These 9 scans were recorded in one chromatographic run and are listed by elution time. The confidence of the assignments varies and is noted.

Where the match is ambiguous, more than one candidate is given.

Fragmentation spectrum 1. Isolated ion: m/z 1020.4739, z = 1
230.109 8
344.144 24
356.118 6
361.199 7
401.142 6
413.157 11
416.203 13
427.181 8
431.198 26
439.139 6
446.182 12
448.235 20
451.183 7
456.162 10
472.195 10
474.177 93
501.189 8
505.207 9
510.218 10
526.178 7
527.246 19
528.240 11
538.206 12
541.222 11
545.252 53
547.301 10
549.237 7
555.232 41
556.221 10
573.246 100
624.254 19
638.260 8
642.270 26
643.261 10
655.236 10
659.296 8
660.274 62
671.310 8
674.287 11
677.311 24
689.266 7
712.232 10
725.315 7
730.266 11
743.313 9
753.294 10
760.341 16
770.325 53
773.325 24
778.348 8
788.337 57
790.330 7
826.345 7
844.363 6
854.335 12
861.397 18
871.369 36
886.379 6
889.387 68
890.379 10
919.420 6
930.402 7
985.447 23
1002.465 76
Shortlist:
#1 TQDEVSQTL | 99%
Fragment matches:
230.109 8 b2
344.144 24 int(DEV)
356.118 6 ?
361.199 7 y3
401.142 6 ?
413.157 11 ?
416.203 13 int(VSQT)
427.181 8 ?
431.198 26 y4-NH3
439.139 6 ?
446.182 12 a4
448.235 20 y4
451.183 7 ?
456.162 10 b4-H2O
472.195 10 int(QDEV)
474.177 93 b4
501.189 8 ?
505.207 9 ?
510.218 10 ?
526.178 7 ?
527.246 19 ?
528.240 11 ?
538.206 12 ?
541.222 11 ?
545.252 53 a5
547.301 10 y5
549.237 7 ?
555.232 41 b5-H2O
556.221 10 b5-NH3
573.246 100 b5
624.254 19 ?
638.260 8 ?
642.270 26 b6-H2O
643.261 10 b6-NH3
655.236 10 ?
659.296 8 ?
660.274 62 b6
671.310 8 ?
674.287 11 ?
677.311 24 ?
689.266 7 ?
712.232 10 ?
725.315 7 ?
730.266 11 ?
743.313 9 ?
753.294 10 ?
760.341 16 a7
770.325 53 b7-H2O
773.325 24 ?
778.348 8 ?
788.337 57 b7
790.330 7 ?
826.345 7 ?
844.363 6 ?
854.335 12 ?
861.397 18 ?
871.369 36 b8-H2O
886.379 6 ?
889.387 68 b8
890.379 10 b8 M+1
919.420 6 y8
930.402 7 ?
985.447 23 ?
1002.465 76 prec-H2O

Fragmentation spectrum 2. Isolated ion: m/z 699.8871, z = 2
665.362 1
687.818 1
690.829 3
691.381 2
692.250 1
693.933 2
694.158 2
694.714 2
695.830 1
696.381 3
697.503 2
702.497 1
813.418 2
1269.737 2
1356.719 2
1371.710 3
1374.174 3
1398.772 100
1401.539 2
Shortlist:
#1 ENVLITGGGRGIGR | 60%
Fragment matches:
665.362 1 ?
687.818 1 ?
690.829 3 ?
691.381 2 prec-NH3^2
692.250 1 ?
693.933 2 ?
694.158 2 ?
694.714 2 ?
695.830 1 ?
696.381 3 ?
697.503 2 ?
702.497 1 ?
813.418 2 y9-NH3
1269.737 2 y13
1356.719 2 ?
1371.710 3 ?
1374.174 3 ?
1398.772 100 prec
1401.539 2 ?

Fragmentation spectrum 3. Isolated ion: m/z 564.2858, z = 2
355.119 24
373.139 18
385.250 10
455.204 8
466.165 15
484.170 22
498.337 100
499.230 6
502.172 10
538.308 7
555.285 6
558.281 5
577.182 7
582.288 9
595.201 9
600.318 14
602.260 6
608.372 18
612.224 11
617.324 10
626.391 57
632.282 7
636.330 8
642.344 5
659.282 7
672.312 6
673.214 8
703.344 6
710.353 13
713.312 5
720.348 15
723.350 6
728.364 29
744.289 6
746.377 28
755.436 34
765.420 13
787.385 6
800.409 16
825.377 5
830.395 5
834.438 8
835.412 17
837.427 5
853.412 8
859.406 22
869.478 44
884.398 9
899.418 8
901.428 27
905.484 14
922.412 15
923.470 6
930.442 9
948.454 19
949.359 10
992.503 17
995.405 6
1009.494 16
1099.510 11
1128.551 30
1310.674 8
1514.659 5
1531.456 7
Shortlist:
#1 EENEQPLRL | 99%
Fragment matches:
355.119 24 b3-H2O
373.139 18 b3
385.250 10 ?
455.204 8 ?
466.165 15 ?
484.170 22 b4-H2O
498.337 100 y4
499.230 6 ?
502.172 10 b4
538.308 7 ?
555.285 6 prec-H2O^2
558.281 5 ?
577.182 7 ?
582.288 9 ?
595.201 9 ?
600.318 14 ?
602.260 6 ?
608.372 18 ?
612.224 11 b5-H2O
617.324 10 ?
626.391 57 y5
632.282 7 ?
636.330 8 ?
642.344 5 ?
659.282 7 ?
672.312 6 ?
673.214 8 ?
703.344 6 ?
710.353 13 ?
713.312 5 ?
720.348 15 ?
723.350 6 ?
728.364 29 ?
744.289 6 ?
746.377 28 ?
755.436 34 y6
765.420 13 ?
787.385 6 ?
800.409 16 ?
825.377 5 ?
830.395 5 ?
834.438 8 ?
835.412 17 ?
837.427 5 ?
853.412 8 ?
859.406 22 ?
869.478 44 y7
884.398 9 ?
899.418 8 ?
901.428 27 ?
905.484 14 ?
922.412 15 ?
923.470 6 ?
930.442 9 ?
948.454 19 ?
949.359 10 ?
992.503 17 ?
995.405 6 ?
1009.494 16 ?
1099.510 11 ?
1128.551 30 ?
1310.674 8 ?
1514.659 5 ?
1531.456 7 ?

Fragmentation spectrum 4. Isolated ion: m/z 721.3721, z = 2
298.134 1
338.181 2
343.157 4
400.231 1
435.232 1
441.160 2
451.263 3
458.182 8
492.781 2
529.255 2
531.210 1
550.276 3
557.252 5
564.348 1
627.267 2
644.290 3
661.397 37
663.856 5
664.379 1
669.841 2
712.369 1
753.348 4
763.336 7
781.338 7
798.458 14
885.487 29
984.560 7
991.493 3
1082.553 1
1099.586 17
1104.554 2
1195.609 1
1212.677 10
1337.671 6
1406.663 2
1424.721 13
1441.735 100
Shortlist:
#1 DNIDVSHPIIYR | 99%
Fragment matches:
298.134 1 ?
338.181 2 y2
343.157 4 b3
400.231 1 ?
435.232 1 int(SHPI)
441.160 2 b4-NH3
451.263 3 y3
458.182 8 b4
492.781 2 y8^2
529.255 2 a5
531.210 1 ?
550.276 3 ?
557.252 5 b5
564.348 1 y4
627.267 2 b6-NH3
644.290 3 b6
661.397 37 y5
663.856 5 y11^2
664.379 1 ?
669.841 2 ?
712.369 1 prec-H2O^2
753.348 4 a7
763.336 7 b7-H2O
781.338 7 b7
798.458 14 y6
885.487 29 y7
984.560 7 y8
991.493 3 b9
1082.553 1 y9-NH3
1099.586 17 y9
1104.554 2 b10
1195.609 1 y10-NH3
1212.677 10 y10
1337.671 6 ?
1406.663 2 ?
1424.721 13 ?
1441.735 100 prec

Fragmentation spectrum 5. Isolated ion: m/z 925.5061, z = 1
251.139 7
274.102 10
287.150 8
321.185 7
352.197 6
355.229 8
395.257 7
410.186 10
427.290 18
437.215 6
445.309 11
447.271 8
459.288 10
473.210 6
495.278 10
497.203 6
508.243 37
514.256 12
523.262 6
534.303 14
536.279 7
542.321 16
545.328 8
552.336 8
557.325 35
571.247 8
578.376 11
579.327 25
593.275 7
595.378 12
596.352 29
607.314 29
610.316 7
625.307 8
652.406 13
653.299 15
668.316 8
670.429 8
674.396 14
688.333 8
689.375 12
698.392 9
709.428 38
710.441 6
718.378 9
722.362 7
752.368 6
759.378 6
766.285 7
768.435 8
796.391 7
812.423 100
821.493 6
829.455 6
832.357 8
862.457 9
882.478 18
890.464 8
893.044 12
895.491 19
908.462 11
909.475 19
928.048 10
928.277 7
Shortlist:
#1 SEGGPPLRI | 90%
Fragment matches:
251.139 7 ?
274.102 10 b3
287.150 8 ?
321.185 7 ?
352.197 6 ?
355.229 8 ?
395.257 7 ?
410.186 10 ?
427.290 18 ?
437.215 6 ?
445.309 11 ?
447.271 8 ?
459.288 10 ?
473.210 6 ?
495.278 10 ?
497.203 6 ?
508.243 37 ?
514.256 12 ?
523.262 6 ?
534.303 14 ?
536.279 7 ?
542.321 16 ?
545.328 8 ?
552.336 8 ?
557.325 35 ?
571.247 8 ?
578.376 11 y5-NH3
579.327 25 ?
593.275 7 ?
595.378 12 y5
596.352 29 ?
607.314 29 ?
610.316 7 ?
625.307 8 ?
652.406 13 y6
653.299 15 ?
668.316 8 ?
670.429 8 ?
674.396 14 ?
688.333 8 ?
689.375 12 ?
698.392 9 ?
709.428 38 y7
710.441 6 y7 M+1
718.378 9 ?
722.362 7 ?
752.368 6 ?
759.378 6 ?
766.285 7 ?
768.435 8 ?
796.391 7 ?
812.423 100 ?
821.493 6 ?
829.455 6 ?
832.357 8 ?
862.457 9 ?
882.478 18 ?
890.464 8 ?
893.044 12 ?
895.491 19 ?
908.462 11 prec-NH3
909.475 19 ?
928.048 10 ?
928.277 7 ?

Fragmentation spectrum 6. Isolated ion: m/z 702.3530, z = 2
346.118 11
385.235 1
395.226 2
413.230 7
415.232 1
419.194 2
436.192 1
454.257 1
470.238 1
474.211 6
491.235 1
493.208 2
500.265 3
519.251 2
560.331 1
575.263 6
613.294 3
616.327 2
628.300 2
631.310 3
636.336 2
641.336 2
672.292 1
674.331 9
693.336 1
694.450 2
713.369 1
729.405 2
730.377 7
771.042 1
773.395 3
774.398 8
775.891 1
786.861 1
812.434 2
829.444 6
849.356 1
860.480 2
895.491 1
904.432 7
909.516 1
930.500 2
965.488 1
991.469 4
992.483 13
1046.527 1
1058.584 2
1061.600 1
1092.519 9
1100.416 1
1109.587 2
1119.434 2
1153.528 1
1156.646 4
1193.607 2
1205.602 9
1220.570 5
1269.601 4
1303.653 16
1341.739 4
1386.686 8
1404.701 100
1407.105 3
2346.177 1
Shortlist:
#1 TPLTSMVVTKPDD | 99%
Fragment matches:
346.118 11 y3
385.235 1 ?
395.226 2 b4-H2O
413.230 7 b4
415.232 1 ?
419.194 2 int(TSMV)
436.192 1 ?
454.257 1 ?
470.238 1 ?
474.211 6 y4
491.235 1 ?
493.208 2 ?
500.265 3 b5
519.251 2 ?
560.331 1 ?
575.263 6 y5
613.294 3 b6-H2O
616.327 2 ?
628.300 2 ?
631.310 3 b6
636.336 2 ?
641.336 2 ?
672.292 1 ?
674.331 9 y6
693.336 1 prec-H2O^2
694.450 2 ?
713.369 1 ?
729.405 2 ?
730.377 7 b7
771.042 1 ?
773.395 3 y7
774.398 8 ?
775.891 1 ?
786.861 1 ?
812.434 2 ?
829.444 6 b8
849.356 1 ?
860.480 2 ?
895.491 1 ?
904.432 7 y8
909.516 1 ?
930.500 2 b9
965.488 1 ?
991.469 4 y9
992.483 13 ?
1046.527 1 ?
1058.584 2 b10
1061.600 1 ?
1092.519 9 y10
1100.416 1 ?
1109.587 2 ?
1119.434 2 ?
1153.528 1 ?
1156.646 4 ?
1193.607 2 ?
1205.602 9 y11
1220.570 5 ?
1269.601 4 ?
1303.653 16 ?
1341.739 4 ?
1386.686 8 ?
1404.701 100 ?
1407.105 3 ?
2346.177 1 ?

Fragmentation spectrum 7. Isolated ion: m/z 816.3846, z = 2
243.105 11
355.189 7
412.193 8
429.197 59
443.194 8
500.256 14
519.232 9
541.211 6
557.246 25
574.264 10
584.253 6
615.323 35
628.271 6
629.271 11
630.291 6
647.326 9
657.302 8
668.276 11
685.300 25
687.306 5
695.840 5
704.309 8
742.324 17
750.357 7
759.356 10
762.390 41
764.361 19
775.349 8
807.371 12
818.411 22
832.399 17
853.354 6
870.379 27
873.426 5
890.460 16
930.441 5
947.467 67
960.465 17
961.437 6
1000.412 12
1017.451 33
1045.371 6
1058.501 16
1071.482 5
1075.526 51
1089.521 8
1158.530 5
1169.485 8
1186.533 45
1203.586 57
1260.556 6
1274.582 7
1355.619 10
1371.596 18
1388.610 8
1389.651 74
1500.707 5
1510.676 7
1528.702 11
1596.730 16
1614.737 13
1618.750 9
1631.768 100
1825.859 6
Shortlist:
#1 NQWQQGQFWGQKP | 99%
Fragment matches:
243.105 11 b2
355.189 7 y3-NH3
412.193 8 ?
429.197 59 ?
443.194 8 ?
500.256 14 int(WGQK)
519.232 9 int(GQFW)
541.211 6 ?
557.246 25 b4
574.264 10 ?
584.253 6 ?
615.323 35 y5
628.271 6 ?
629.271 11 ?
630.291 6 ?
647.326 9 ?
657.302 8 a5
668.276 11 b5-NH3
685.300 25 b5
687.306 5 ?
695.840 5 ?
704.309 8 ?
742.324 17 b6
750.357 7 ?
759.356 10 y12^2
762.390 41 y6
764.361 19 ?
775.349 8 ?
807.371 12 prec-H2O^2
818.411 22 ?
832.399 17 ?
853.354 6 b7-NH3
870.379 27 b7
873.426 5 y7-NH3
890.460 16 y7
930.441 5 y8-NH3
947.467 67 y8
960.465 17 ?
961.437 6 ?
1000.412 12 b8-NH3
1017.451 33 b8
1045.371 6 ?
1058.501 16 y9-NH3
1071.482 5 ?
1075.526 51 y9
1089.521 8 ?
1158.530 5 ?
1169.485 8 ?
1186.533 45 ?
1203.586 57 y10
1260.556 6 b10
1274.582 7 ?
1355.619 10 ?
1371.596 18 b11-NH3
1388.610 8 b11
1389.651 74 y11
1500.707 5 y12-NH3
1510.676 7 ?
1528.702 11 ?
1596.730 16 ?
1614.737 13 ?
1618.750 9 ?
1631.768 100 prec
1825.859 6 ?

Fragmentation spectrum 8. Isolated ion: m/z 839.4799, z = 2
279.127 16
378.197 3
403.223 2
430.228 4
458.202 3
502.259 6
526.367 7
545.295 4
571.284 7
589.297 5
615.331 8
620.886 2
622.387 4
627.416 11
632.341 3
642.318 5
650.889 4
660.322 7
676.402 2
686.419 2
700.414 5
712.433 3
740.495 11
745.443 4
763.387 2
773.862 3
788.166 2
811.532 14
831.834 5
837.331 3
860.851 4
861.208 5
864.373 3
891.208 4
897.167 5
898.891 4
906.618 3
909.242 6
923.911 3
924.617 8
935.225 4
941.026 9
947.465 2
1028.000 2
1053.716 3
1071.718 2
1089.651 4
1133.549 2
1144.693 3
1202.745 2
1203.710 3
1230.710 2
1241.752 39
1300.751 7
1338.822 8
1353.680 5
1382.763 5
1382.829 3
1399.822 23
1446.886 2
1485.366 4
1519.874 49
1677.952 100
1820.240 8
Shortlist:
#1 SAPGYLAITKKVAVPY | 90%
Fragment matches:
279.127 16 y2
378.197 3 y3
403.223 2 ?
430.228 4 ?
458.202 3 b5-H2O
502.259 6 int(PGYLA)
526.367 7 ?
545.295 4 ?
571.284 7 b6-H2O
589.297 5 b6
615.331 8 ?
620.886 2 ?
622.387 4 ?
627.416 11 ?
632.341 3 a7
642.318 5 b7-H2O
650.889 4 b13^2
660.322 7 b7
676.402 2 y6
686.419 2 ?
700.414 5 b14^2
712.433 3 ?
740.495 11 ?
745.443 4 ?
763.387 2 ?
773.862 3 ?
788.166 2 ?
811.532 14 ?
831.834 5 ?
837.331 3 ?
860.851 4 ?
861.208 5 ?
864.373 3 ?
891.208 4 ?
897.167 5 ?
898.891 4 ?
906.618 3 ?
909.242 6 ?
923.911 3 ?
924.617 8 ?
935.225 4 ?
941.026 9 ?
947.465 2 ?
1028.000 2 ?
1053.716 3 ?
1071.718 2 ?
1089.651 4 y10
1133.549 2 ?
1144.693 3 ?
1202.745 2 y11
1203.710 3 ?
1230.710 2 ?
1241.752 39 ?
1300.751 7 b13
1338.822 8 ?
1353.680 5 ?
1382.763 5 ?
1382.829 3 b14-NH3
1399.822 23 b14
1446.886 2 ?
1485.366 4 ?
1519.874 49 y14
1677.952 100 prec
1820.240 8 ?

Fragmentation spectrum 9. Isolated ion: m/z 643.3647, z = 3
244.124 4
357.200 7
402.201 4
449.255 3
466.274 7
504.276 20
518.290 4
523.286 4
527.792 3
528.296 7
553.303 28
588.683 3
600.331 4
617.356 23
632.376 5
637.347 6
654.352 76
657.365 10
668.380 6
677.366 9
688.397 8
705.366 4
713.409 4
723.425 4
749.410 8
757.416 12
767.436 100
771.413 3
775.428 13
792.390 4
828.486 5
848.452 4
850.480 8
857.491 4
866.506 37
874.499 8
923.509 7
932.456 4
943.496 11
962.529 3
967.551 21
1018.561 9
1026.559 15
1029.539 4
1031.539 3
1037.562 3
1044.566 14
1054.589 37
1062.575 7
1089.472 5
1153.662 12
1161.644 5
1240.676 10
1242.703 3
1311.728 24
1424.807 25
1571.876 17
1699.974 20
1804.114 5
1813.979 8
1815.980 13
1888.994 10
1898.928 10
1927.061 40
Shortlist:
#1 LDKFLASVSTVLTSKYR | 99%
Fragment matches:
244.124 4 b4-NH3^2
357.200 7 ?
402.201 4 ?
449.255 3 y3-NH3
466.274 7 y3
504.276 20 b4
518.290 4 ?
523.286 4 b10-NH3^2
527.792 3 y9^2
528.296 7 ?
553.303 28 y4
588.683 3 ?
600.331 4 b5-NH3
617.356 23 b5
632.376 5 ?
637.347 6 prec-H2O^3
654.352 76 y5
657.365 10 ?
668.380 6 ?
677.366 9 ?
688.397 8 b6
705.366 4 ?
713.409 4 ?
723.425 4 ?
749.410 8 y6-H2O
757.416 12 b7-H2O
767.436 100 y6
771.413 3 ?
775.428 13 b7
792.390 4 ?
828.486 5 ?
848.452 4 ?
850.480 8 y15^2
857.491 4 b8-NH3
866.506 37 y7
874.499 8 b8
923.509 7 ?
932.456 4 ?
943.496 11 b9-H2O
962.529 3 ?
967.551 21 y8
1018.561 9 ?
1026.559 15 ?
1029.539 4 ?
1031.539 3 ?
1037.562 3 y9-NH3
1044.566 14 b10-H2O
1054.589 37 y9
1062.575 7 b10
1089.472 5 ?
1153.662 12 y10
1161.644 5 b11
1240.676 10 y11
1242.703 3 ?
1311.728 24 y12
1424.807 25 y13
1571.876 17 y14
1699.974 20 y15
1804.114 5 ?
1813.979 8 ?
1815.980 13 ?
1888.994 10 ?
1898.928 10 ?
1927.061 40 ?

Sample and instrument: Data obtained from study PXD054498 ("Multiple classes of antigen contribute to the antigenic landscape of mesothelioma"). Origin (species): Homo sapiens. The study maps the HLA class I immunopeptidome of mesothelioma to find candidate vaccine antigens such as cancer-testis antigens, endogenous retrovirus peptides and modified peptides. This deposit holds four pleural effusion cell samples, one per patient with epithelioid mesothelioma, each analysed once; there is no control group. Sample details: material: pleural effusion cells; clinical group: epithelioid malignant pleural mesothelioma; extract: HLA class I peptides (W6/32 immunoprecipitation). No protease step here; the peptides were measured undigested. MS/MS acquired on Bruker Daltonics timsTOF series.